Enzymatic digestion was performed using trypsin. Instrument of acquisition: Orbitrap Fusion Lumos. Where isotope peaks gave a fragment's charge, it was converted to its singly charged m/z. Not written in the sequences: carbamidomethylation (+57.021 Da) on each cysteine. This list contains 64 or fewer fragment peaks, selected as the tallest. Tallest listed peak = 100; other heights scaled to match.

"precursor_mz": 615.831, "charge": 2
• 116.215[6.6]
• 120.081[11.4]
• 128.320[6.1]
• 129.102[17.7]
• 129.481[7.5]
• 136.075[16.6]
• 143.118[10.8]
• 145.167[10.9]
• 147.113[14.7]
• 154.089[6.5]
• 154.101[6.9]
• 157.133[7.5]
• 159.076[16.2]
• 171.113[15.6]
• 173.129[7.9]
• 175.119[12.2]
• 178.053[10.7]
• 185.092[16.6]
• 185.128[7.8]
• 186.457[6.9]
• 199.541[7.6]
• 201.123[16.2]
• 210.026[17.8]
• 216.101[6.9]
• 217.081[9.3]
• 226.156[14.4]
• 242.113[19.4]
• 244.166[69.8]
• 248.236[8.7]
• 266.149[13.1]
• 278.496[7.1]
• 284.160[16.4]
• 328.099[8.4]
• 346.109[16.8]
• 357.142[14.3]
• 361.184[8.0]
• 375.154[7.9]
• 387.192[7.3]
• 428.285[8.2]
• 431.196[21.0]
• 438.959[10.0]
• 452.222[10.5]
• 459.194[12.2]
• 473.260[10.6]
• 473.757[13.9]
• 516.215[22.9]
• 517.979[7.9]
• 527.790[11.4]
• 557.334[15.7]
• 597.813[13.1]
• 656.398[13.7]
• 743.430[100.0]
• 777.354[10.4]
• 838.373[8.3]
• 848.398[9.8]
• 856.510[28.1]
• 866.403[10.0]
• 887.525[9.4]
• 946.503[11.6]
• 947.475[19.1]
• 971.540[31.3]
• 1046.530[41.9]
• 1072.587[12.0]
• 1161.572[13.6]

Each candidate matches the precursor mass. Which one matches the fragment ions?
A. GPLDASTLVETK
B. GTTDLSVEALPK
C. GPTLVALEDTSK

B - GTTDLSVEALPK. Counting the matched b and y ions gives 1 for A, 11 for B and 1 for C.

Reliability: confident, 99%
Fragment matches: 147.113 (y1); 244.166 (y2); 428.285 (y4); 557.334 (y5); 656.398 (y6); 743.430 (y7); 856.510 (y8); 971.540 (y9); 1072.587 (y10); 159.076 (b2); 375.154 (b4); 129.102 (y1-H2O); 226.156 (y2-H2O); 527.790 (y10-H2O²⁺); 242.113 (b3-H2O); 357.142 (b4-H2O)